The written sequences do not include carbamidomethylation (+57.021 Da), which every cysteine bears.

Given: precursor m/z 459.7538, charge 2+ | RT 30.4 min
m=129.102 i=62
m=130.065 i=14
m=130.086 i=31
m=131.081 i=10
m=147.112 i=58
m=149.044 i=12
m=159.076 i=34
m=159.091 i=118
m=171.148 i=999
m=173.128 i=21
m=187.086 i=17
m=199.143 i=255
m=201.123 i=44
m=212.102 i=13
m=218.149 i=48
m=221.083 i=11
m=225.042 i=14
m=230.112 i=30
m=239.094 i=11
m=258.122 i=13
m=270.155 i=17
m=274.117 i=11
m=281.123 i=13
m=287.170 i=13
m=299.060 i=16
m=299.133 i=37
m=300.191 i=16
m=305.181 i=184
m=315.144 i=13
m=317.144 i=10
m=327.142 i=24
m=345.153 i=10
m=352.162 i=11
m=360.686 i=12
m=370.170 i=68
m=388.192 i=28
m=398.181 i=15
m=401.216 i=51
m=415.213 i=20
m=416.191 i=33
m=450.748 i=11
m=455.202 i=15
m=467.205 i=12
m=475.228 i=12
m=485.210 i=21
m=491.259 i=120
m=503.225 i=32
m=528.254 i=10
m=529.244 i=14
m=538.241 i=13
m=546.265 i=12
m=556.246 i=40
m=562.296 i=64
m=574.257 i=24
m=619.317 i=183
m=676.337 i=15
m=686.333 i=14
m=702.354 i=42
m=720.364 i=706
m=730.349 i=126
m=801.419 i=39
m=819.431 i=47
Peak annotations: {"y1 +K": 147.11, "y2 +A": 218.15, "y3 +S": 305.18, "y4 +W": 491.26, "y5 +A": 562.30, "y6 +G": 619.32, "y7 +T": 720.36, "y7++": 360.69, "y8 +V": 819.43, "b2 +VV": 199.14, "b3 +T": 300.19, "y1-H2O": 129.10, "y1-NH3": 130.09, "y2-NH3": 201.12, "y3-H2O": 287.17, "y7-H2O": 702.35, "y8-H2O": 801.42, "y8-H2O++": 401.22, "a2": 171.15, "precursor-H2O++": 450.75, "internal-TG-CO": 131.08, "internal-TG": 159.08, "internal-TGA-H2O": 212.10, "internal-TGA": 230.11, "internal-AW": 258.12, "internal-WS": 274.12, "internal-GAW": 315.14, "internal-AWS-H2O": 327.14, "internal-AWS": 345.15, "internal-TGAW": 416.19, "imm W": 159.09}
Interpretation: VVTGAWSAK (almost certain)
Modifications: none
Theoretical neutral mass: 917.4971 Da
Precursor error: -4.4 ppm
Backbone bonds with an ion: 8 of 8
Source protein: Phosphoserine aminotransferase (PSAT1, Q9Y617)
Position in protein: 102-110
Protein's organism: Homo sapiens
Order not shown by the fragments: none

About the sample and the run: Sampled organism(s): Homo sapiens. Fragmentation by HCD.